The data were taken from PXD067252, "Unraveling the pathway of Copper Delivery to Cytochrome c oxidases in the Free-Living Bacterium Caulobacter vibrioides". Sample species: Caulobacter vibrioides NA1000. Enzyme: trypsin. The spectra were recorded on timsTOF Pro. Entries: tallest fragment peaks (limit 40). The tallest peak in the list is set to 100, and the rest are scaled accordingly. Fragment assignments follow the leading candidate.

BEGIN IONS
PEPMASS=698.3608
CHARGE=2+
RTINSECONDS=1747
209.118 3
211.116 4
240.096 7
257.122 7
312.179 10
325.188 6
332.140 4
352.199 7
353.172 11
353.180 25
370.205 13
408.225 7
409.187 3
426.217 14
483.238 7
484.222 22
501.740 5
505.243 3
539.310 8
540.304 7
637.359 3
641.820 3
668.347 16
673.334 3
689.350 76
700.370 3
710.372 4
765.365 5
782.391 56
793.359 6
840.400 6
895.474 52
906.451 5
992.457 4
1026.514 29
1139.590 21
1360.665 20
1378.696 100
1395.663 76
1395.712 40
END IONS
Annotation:
- b2-NH3, 240.096
- b2, 257.122
- y2, 312.179
- b3-H2O, 352.199
- b3-NH3, 353.180
- b3, 370.205
- y3-NH3, 409.187
- y3, 426.217
- b4-H2O, 483.238
- b4-NH3, 484.222
- y8-NH3++, 505.243
- y4, 539.310
- y5, 668.347
- precursor-H2O++, 689.350
- b6-H2O, 710.372
- y6-NH3, 765.365
- y6, 782.391
- b7-NH3, 840.400
- y7, 895.474
- y8, 1026.514
- y9, 1139.590
- precursor, 1395.712
Proposed sequence: QQLMINELNHR
Conf.: 99%
Modifications: none
Formula: C58H98N20O18S
Error: -1.3 ppm
Share of listed intensity explained: 61%
Bond coverage: 8 of 10
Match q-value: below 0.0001
Protein: histidine kinase (CCNA_01755, A0A0H3CA83)
Protein positions: 361-371
Organism: Caulobacter vibrioides
Precursor neutral mass: 1394.707 Da
Order taken from the database: H10-R11